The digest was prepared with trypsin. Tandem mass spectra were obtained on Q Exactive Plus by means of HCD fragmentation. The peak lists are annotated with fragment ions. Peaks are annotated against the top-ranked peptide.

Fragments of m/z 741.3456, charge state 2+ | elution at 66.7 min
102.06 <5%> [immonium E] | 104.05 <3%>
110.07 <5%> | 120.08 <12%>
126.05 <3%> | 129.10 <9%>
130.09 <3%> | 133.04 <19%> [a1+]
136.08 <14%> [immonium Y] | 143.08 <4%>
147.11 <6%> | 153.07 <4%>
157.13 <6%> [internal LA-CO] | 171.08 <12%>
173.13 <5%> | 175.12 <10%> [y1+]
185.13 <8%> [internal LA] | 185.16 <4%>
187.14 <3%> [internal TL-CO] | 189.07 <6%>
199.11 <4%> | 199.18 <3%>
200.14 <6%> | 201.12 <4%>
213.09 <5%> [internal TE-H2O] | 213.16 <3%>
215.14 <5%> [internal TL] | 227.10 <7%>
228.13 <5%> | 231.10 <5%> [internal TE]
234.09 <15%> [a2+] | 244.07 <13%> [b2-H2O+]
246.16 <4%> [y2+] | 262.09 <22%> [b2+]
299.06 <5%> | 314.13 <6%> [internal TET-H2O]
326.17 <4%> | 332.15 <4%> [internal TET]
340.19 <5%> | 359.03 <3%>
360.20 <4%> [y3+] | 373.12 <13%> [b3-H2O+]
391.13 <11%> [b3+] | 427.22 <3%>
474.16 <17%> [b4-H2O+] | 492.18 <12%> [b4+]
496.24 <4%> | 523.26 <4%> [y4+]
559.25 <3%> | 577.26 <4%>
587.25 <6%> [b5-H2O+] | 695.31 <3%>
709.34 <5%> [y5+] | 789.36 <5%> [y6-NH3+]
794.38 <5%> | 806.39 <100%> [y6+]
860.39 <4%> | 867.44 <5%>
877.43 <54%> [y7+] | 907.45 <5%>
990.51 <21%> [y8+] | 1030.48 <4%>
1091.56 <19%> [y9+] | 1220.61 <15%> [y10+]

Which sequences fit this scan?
{"C[Carbamidomethyl]TETLAPWYNAR": "near certain"}

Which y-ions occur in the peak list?
y1, y2, y3, y4, y5, y6, y7, y8, y9 and y10.

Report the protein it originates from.
H(+)-transporting two-sector ATPase (GL50803_007532, A8BYU1, Giardia intestinalis), residues 503 to 514.

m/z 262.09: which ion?
What appears at m/z 262.09 is b2+, namely the first 2 residues (CT), charge 1+.

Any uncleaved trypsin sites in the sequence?
There are none.